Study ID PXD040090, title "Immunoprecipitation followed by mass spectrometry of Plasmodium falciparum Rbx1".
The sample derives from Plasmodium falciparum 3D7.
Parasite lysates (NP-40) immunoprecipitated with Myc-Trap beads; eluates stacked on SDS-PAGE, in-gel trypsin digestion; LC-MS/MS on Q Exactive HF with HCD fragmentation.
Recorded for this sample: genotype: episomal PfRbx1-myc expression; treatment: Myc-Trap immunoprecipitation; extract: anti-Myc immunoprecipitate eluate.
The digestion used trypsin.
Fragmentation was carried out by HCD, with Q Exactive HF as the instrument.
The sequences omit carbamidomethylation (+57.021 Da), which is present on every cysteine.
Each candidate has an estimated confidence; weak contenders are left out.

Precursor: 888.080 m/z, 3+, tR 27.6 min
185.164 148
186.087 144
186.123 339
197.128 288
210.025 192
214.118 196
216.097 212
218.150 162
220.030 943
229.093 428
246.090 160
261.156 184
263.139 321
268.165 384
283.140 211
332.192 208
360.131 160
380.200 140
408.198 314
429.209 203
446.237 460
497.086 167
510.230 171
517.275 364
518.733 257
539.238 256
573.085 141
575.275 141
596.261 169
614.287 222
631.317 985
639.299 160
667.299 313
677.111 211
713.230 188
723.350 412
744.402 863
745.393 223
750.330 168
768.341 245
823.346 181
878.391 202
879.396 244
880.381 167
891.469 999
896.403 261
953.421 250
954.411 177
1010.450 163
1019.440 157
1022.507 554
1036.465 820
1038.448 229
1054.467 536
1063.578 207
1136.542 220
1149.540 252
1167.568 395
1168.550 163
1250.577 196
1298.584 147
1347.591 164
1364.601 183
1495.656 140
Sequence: NVGHMGATQGTIMNNNMFLNANNAK
Confidence in the match: 0.99
PTMs: none
Formula: C109H176N36O36S3
Backbone bonds with an ion: 21 of 24
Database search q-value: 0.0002
From protein: Erythrocyte membrane-associated antigen (PF3D7_0703500, Q8IC35)
Position in protein: 1157-1181
Protein's organism: Plasmodium falciparum
Observed mass: 2661.218 Da
Order not shown by the fragments: N1-V2, G3-H4, A24-K25
Explained peaks: internal QG at 186.087 | a2 at 186.123 | b2 at 214.118 | y2 at 218.150 | internal NN at 229.093 | internal MN at 246.090 | y3 at 332.192 | internal MNN at 360.131 | b4 at 408.198 | y4-NH3 at 429.209 | y4 at 446.237 | y5 at 517.275 | b11-H2O++ at 518.733 | b5 at 539.238 | b12-H2O++ at 575.275 | b6 at 596.261 | y6-NH3 at 614.287 | y6 at 631.317 | a7 at 639.299 | b7 at 667.299 | y7 at 744.402 | b8-H2O at 750.330 | b8 at 768.341 | b9-H2O at 878.391 | y8 at 891.469 | b9 at 896.403 | b10 at 953.421 | y9 at 1022.507 | b11-H2O at 1036.465 | b11 at 1054.467 | y10 at 1136.542 | b12-H2O at 1149.540 | b12 at 1167.568 | y11 at 1250.577 | b13 at 1298.584 | y12-NH3 at 1347.591 | y13 at 1495.656